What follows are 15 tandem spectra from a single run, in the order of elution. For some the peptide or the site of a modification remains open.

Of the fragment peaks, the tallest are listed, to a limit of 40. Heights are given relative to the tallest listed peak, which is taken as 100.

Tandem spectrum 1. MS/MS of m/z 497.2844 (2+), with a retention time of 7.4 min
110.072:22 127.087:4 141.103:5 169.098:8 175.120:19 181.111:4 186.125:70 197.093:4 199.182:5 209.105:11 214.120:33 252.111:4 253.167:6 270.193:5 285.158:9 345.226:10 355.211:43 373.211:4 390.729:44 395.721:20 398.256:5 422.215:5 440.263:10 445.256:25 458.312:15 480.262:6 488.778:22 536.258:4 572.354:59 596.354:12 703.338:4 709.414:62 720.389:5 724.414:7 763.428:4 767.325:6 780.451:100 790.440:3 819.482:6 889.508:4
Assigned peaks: 110.072 [imm. H], 175.120 [y1], 181.111 [internal AH-CO], 186.125 [a2], 197.093 [b2-NH3], 209.105 [internal AH], 214.120 [b2], 252.111 [internal HN], 285.158 [b3], 345.226 [y3], 355.211 [y6++], 390.729 [y7++], 422.215 [b4], 440.263 [y8++], 458.312 [y4], 536.258 [b5], 572.354 [y5], 709.414 [y6], 720.389 [b7], 763.428 [y7-NH3], 780.451 [y7]
Interpretation: NVAHNIAVR
Estimated confidence: very strong
Molecular formula: C42H72N16O12
Order taken from the database: none

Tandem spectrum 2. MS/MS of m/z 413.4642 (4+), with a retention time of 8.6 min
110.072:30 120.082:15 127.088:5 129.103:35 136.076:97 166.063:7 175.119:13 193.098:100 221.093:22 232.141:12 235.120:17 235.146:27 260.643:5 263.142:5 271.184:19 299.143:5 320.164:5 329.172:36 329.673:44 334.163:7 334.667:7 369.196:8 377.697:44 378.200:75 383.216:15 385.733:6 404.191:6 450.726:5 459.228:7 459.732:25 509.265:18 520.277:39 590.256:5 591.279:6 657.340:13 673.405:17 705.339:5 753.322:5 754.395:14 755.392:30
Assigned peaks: 110.072 [imm. H], 136.076 [imm. Y], 175.119 [y1], 232.141 [y2], 404.191 [y4], 590.256 [y6], 705.339 [y12++], 753.322 [y7]
Interpretation: LKYVEKHYGEGDGR
Estimated confidence: strong
Molecular formula: C73H111N21O23
Order taken from the database: L1-K2, Y3-H7, G9-E10, G11-D12
Probable second peptide in the scan: GYVYPHHHAR, charge 3, m/z 412.87; its peaks: 221.093 [b2], 320.164 [b3], 383.216 [y3], 520.277 [y4], 657.340 [y5], 754.395 [y6]

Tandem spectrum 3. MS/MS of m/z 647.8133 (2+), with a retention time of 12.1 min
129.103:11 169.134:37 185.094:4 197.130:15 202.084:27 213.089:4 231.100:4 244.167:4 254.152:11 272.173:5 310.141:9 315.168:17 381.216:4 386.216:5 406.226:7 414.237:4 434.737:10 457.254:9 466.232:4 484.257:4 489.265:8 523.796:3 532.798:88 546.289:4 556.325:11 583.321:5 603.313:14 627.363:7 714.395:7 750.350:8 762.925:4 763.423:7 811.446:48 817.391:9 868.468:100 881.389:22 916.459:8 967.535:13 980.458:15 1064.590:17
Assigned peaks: 129.103 [y1-H2O], 202.084 [b2], 315.168 [b3], 414.237 [b4], 546.289 [y6], 603.313 [y7], 750.350 [y8], 817.391 [y9-CH4SO], 881.389 [y9], 916.459 [y10-CH4SO], 980.458 [y10]
Interpretation: SNIVMM[Oxidation]GPTGSGK
Estimated confidence: very strong
Molecular formula: C52H91N15O19S2
Order taken from the database: S1-N2, P8-K13
Probable second peptide in the scan: ETPVGPSAVANPR, charge 2, m/z 647.85; its peaks: 231.100 [b2], 272.173 [y2], 386.216 [y3], 457.254 [y4], 556.325 [y5], 627.363 [y6], 714.395 [y7], 811.446 [y8], 868.468 [y9], 967.535 [y10], 1064.590 [y11]

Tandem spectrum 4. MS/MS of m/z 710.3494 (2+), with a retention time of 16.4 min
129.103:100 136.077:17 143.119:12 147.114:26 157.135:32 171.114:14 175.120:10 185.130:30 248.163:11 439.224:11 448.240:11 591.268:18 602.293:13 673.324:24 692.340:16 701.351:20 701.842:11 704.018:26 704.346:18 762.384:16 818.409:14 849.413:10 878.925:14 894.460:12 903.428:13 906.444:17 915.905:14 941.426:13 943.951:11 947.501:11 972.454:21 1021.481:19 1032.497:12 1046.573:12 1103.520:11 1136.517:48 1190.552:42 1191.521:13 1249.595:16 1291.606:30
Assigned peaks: 129.103 [y1-H2O], 136.077 [imm. Y], 147.114 [y1], 439.224 [y3], 602.293 [y4], 673.324 [y5], 701.351 [p-H2O++], 701.842 [p-NH3++], 818.409 [b8], 903.428 [y7], 1032.497 [y8], 1103.520 [y9], 1190.552 [y10], 1291.606 [y11]
Interpretation: KTSAEMVAYYEK
Estimated confidence: very strong
Molecular formula: C63H98N14O21S
Order taken from the database: M6-V7, Y10-E11

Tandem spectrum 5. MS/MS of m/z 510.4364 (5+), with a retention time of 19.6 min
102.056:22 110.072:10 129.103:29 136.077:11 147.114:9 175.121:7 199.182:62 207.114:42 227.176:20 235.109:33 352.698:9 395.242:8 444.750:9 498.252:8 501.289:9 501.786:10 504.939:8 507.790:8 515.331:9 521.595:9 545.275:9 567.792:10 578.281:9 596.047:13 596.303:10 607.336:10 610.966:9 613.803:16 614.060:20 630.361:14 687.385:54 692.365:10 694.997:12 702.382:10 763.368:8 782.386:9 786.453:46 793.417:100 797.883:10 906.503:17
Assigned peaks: 102.056 [a1], 110.072 [imm. H], 175.121 [y1], 521.595 [y13+++], 545.275 [y14+++], 567.792 [y9++], 793.417 [y6-H2O]
Interpretation: EEEPAEETAADLEHADLEHKER
Estimated confidence: weak

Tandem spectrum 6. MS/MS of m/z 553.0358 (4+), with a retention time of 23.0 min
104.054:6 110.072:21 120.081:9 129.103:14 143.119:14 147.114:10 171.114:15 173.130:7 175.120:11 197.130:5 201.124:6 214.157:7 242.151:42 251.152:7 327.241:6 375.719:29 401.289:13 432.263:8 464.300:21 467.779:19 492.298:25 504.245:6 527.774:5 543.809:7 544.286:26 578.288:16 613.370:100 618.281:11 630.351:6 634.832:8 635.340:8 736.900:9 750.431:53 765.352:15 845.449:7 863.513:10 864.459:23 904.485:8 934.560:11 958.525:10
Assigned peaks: 104.054 [imm. M], 110.072 [imm. H], 175.120 [y1], 527.774 [b9++], 578.288 [b10++], 634.832 [y10++], 635.340 [y10++ M+1]
Interpretation: YMHLPEAVITTPMREHQR
Estimated confidence: weak
Probable second peptide in the scan: GLALHPDLLR, charge 2, m/z 552.83; its peaks: 171.114 [b2], 242.151 [b3], 401.289 [y3], 613.370 [y5], 863.513 [y7]

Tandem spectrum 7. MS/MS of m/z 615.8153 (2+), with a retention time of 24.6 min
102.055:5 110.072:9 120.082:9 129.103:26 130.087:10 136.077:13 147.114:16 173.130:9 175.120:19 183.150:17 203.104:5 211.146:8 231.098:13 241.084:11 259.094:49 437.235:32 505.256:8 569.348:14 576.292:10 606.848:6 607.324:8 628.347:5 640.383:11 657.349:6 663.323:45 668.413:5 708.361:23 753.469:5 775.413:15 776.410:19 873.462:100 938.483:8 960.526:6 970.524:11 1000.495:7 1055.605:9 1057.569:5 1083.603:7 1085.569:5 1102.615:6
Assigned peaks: 102.055 [a1], 175.120 [y1], 183.150 [internal PL-CO], 211.146 [internal PL], 231.098 [a2], 241.084 [b2-H2O], 259.094 [b2], 437.235 [y8++], 505.256 [y4], 576.292 [y5], 663.323 [y6], 708.361 [b7-H2O], 776.410 [y7], 873.462 [y8]
Interpretation: EEVPLSASWGR
Estimated confidence: very strong
Molecular formula: C54H83N15O18
Order taken from the database: S8-G10
Probable second peptide in the scan: AIRDIVNMGLK, charge 2, m/z 615.36; its peaks: 147.114 [y1], 569.348 [b5], 668.413 [b6], 970.524 [b9], 1083.603 [b10]

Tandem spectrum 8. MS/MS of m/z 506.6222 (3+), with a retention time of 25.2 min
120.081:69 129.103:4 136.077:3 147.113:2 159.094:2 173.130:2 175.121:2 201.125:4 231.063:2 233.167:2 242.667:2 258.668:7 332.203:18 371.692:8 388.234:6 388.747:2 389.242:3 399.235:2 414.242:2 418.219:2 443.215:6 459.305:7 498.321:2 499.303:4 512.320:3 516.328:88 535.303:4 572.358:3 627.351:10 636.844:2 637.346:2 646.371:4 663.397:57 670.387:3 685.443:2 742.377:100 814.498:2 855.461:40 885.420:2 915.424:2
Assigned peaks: 120.081 [imm. F], 129.103 [y1-H2O], 147.113 [y1], 231.063 [internal DD], 258.668 [y5++], 332.203 [y6++], 371.692 [b6++], 388.747 [y7++], 399.235 [b3], 418.219 [internal FGGR], 459.305 [y4], 499.303 [y5-NH3], 512.320 [b4], 516.328 [y5], 627.351 [b5], 636.844 [b11++], 637.346 [b11++ M+1], 646.371 [y6-NH3], 663.397 [y6], 742.377 [b6], 855.461 [b7]
Interpretation: LREIDDLFGGRVK
Estimated confidence: very strong
Molecular formula: C67H112N20O20
Order taken from the database: L1-E3, G10-R11

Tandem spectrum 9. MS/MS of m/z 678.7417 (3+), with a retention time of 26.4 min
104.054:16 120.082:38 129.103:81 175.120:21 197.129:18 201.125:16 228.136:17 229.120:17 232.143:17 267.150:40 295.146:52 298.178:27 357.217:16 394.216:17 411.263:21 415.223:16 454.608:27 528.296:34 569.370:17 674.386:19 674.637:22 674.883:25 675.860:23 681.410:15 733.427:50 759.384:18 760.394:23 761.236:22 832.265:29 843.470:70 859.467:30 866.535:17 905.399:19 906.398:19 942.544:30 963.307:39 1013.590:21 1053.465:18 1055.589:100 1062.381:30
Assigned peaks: 175.120 [y1], 298.178 [internal VPT], 357.217 [b3], 411.263 [internal IVPT], 528.296 [y9++], 569.370 [b5], 733.427 [y13++], 760.394 [y6], 859.467 [y7], 866.535 [b8], 1055.589 [y9]
Interpretation: IKDIVPTVLPVVEAQEKR
Estimated confidence: strong
Molecular formula: C92H160N24O27
Order taken from the database: I1-D3, I4-V5, P6-V8, P10-V11, E13-K17

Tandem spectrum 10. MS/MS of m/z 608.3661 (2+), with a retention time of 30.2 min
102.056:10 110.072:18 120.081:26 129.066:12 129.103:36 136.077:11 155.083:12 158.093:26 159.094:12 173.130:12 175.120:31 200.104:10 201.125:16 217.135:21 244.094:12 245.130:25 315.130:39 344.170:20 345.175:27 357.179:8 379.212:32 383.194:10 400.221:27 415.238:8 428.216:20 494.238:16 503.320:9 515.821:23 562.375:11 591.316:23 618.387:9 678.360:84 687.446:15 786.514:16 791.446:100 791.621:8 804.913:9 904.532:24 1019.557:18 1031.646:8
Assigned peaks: 120.081 [imm. F], 158.093 [a2], 503.320 [y5], 515.821 [y10++], 687.446 [y7], 786.514 [y8]
Interpretation: NAPFVALKGSLV
Estimated confidence: strong
Molecular formula: C57H94N14O15
Order taken from the database: N1-A2, P3-F4, A6-L7, K8-V12

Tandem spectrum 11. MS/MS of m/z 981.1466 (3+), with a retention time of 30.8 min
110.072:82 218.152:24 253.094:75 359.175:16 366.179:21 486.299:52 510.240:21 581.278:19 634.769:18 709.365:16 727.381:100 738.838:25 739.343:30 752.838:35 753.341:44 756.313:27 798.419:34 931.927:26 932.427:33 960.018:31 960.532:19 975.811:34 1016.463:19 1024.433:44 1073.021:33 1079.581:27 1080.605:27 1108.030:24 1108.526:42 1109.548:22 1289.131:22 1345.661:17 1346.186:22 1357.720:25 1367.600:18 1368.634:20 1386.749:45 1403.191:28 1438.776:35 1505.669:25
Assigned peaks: 110.072 [imm. H], 218.152 [y2], 253.094 [b2], 359.175 [internal PFN], 366.179 [b3], 510.240 [internal PPWE], 581.278 [internal PPWEA], 634.769 [b11++], 709.365 [y6-H2O], 727.381 [y6], 752.838 [b13++], 753.341 [b13++ M+1], 756.313 [b7], 798.419 [y7], 931.927 [b16++], 932.427 [b16++ M+1], 1024.433 [b9], 1079.581 [y10], 1108.030 [b20++], 1108.526 [b20++ M+1], 1289.131 [b23-H2O++], 1367.600 [b12]
Interpretation: HDLSSTDMHPFVHPFNPAIAPPWEAK
Estimated confidence: strong
Molecular formula: C136H193N35O37S
Order taken from the database: H1-D2, S4-D7, M8-H9, P10-F11, P14-N16, P17-I19, P21-E24, A25-K26

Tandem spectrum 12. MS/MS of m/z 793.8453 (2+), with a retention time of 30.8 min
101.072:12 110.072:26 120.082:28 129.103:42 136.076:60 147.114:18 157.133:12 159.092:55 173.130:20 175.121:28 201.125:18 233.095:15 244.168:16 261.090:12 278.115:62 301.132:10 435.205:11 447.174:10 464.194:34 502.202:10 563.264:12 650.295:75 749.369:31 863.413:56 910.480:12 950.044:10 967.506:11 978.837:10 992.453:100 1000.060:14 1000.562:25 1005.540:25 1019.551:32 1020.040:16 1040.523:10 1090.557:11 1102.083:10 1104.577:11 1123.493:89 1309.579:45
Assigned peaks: 101.072 [imm. Q], 136.076 [imm. Y], 159.092 [imm. W], 175.121 [y1], 261.090 [b2-NH3], 278.115 [b2], 301.132 [internal NW], 435.205 [y3], 447.174 [b3-NH3], 464.194 [b3], 563.264 [y4], 650.295 [y5], 749.369 [y6], 863.413 [y7], 992.453 [y8], 1123.493 [y9], 1309.579 [y10]
Interpretation: YNWMENVSQMER
Estimated confidence: very strong
Molecular formula: C67H99N19O22S2
Order taken from the database: Y1-N2, M10-E11

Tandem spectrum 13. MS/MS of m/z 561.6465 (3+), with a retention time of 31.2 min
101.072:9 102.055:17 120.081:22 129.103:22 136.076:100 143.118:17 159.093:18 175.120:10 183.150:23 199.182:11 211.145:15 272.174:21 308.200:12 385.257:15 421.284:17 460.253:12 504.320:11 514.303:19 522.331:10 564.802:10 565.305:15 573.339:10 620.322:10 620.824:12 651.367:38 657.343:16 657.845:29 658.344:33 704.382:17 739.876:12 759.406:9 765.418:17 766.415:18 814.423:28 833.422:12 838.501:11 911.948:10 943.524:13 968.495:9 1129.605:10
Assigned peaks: 129.103 [y1-H2O], 199.182 [a2], 759.406 [y8]
Interpretation: IIPDLAVAMPTVSNGGK
Estimated confidence: weak

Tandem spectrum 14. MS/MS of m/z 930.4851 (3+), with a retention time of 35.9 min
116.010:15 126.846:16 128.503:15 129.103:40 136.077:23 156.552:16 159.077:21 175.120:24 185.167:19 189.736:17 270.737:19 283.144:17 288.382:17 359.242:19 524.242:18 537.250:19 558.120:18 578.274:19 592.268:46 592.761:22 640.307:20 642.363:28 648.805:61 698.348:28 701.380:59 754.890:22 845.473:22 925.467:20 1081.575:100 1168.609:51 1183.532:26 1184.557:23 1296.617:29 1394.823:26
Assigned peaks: 175.120 [y1], 283.144 [internal QPG], 359.242 [y3], 592.268 [b10++], 640.307 [b11-NH3++], 642.363 [y6], 648.805 [b11++], 698.348 [b12++], 754.890 [b13++], 1081.575 [y10], 1168.609 [y11], 1183.532 [b10], 1296.617 [b11]
Interpretation: EEWRGDQPGQLVLLSPDNLPADLAR
Estimated confidence: strong
Molecular formula: C122H193N35O40
Order taken from the database: E1-Q10, P16-L19, P20-D22, L23-A24

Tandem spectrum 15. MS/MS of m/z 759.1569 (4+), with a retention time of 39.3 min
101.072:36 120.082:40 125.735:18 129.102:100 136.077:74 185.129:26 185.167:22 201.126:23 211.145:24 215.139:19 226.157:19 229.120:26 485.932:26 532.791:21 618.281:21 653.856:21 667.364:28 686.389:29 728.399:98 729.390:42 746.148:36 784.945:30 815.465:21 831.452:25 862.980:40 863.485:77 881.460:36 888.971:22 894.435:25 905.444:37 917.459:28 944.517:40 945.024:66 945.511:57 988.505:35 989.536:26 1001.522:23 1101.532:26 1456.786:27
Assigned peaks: 101.072 [imm. Q], 136.077 [imm. Y], 201.126 [a2], 229.120 [b2], 485.932 [y13+++], 618.281 [y6], 728.399 [y13++], 784.945 [y14++], 862.980 [y16++], 863.485 [y16++ M+1], 881.460 [y24+++], 905.444 [b8], 944.517 [y17++], 945.024 [y17++ M+1], 988.505 [y9]
Interpretation: LDYNKAAELQYGVIPKLEKELGEAEGR
Estimated confidence: strong
Molecular formula: C135H217N35O44
Order taken from the database: L1-D2, N4-E8, L9-Q10, G12-V13, P15-E18, K19-L21, G22-R27

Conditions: The sample was obtained from Acididesulfobacillus acetoxydans. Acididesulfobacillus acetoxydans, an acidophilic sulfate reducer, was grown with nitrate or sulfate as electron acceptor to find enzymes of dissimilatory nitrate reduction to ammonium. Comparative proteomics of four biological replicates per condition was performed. The sample: strain: DSM 29876; material: cells; medium: anoxic basal medium with glycerol and yeast extract; time: mid-exponential phase; treatment: nitrate as electron acceptor (20 mM nitrate). Digestion of the proteins employed trypsin. Spectra from Orbitrap Exploris 480, fragmentation method HCD.